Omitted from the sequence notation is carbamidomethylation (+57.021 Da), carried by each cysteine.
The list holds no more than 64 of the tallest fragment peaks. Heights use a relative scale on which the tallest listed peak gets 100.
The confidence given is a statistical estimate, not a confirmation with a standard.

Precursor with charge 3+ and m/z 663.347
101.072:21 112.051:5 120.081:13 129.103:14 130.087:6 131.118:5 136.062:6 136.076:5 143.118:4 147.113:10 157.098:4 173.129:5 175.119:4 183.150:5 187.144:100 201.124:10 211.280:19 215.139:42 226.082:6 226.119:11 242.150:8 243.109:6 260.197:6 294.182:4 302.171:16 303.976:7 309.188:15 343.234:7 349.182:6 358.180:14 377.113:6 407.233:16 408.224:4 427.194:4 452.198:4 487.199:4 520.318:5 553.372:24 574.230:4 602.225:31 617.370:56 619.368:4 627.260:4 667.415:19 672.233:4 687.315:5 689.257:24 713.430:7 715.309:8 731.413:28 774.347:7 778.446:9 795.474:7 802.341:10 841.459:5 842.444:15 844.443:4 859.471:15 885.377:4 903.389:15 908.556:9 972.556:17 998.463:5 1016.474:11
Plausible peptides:
1) TISPQNM(ox)DILQNPLM(ox)IK: 0.99
Modifications: oxidation on M7 and oxidation on M15 | Molecular formula: C85H146N22O28S2 | Theoretical neutral mass: 1987.0118 Da | Matched intensity: 76% | Backbone bonds with an ion: 11 of 16 | Source protein: Alpha-N-acetylgalactosaminidase (Naga, Q9QWR8) | Position in protein: 288-304 | Stretches of unproven order: T1-I2, P4-D8
Labelled peaks: {"101.072": "Imm-Q", "129.103": "y1-H2O", "130.087": "y1-NH3", "147.113": "y1", "173.129": "int. IS-CO", "187.144": "a2", "201.124": "int. IS", "215.139": "b2", "226.119": "int. PQ", "242.150": "int. LQ", "243.109": "int. QN", "260.197": "y2", "302.171": "b3", "309.188": "y5^2", "343.234": "y3-CH4SO", "358.180": "int. PLM(ox)", "377.113": "int. NM(ox)D", "407.233": "y3", "427.194": "int. SPQN", "487.199": "int. PQNM(ox)", "520.318": "y4", "553.372": "y5-CH4SO", "602.225": "int. PQNM(ox)D", "617.370": "y5", "667.415": "y6-CH4SO", "715.309": "int. PQNM(ox)DI", "731.413": "y6", "795.474": "y7-CH4SO", "842.444": "y7-NH3", "859.471": "y7", "885.377": "b8-H2O", "903.389": "b8", "908.556": "y8-CH4SO", "972.556": "y8", "998.463": "b9-H2O", "1016.474": "b9"}

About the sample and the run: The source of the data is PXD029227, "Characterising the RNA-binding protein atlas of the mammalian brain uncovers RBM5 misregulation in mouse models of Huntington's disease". Origin (species): Mus musculus. Conditions of this sample: material: brain hemisphere dissociated cells; genotype: wild type (R6/2 littermate); treatment: UV cross-linked (254 nm); extract: oligo(dT) pull-down of RNA-bound peptides; method: Q Exactive HF, C18 nanoLC, DDA. The digest was prepared with trypsin. Precursors were fragmented using HCD.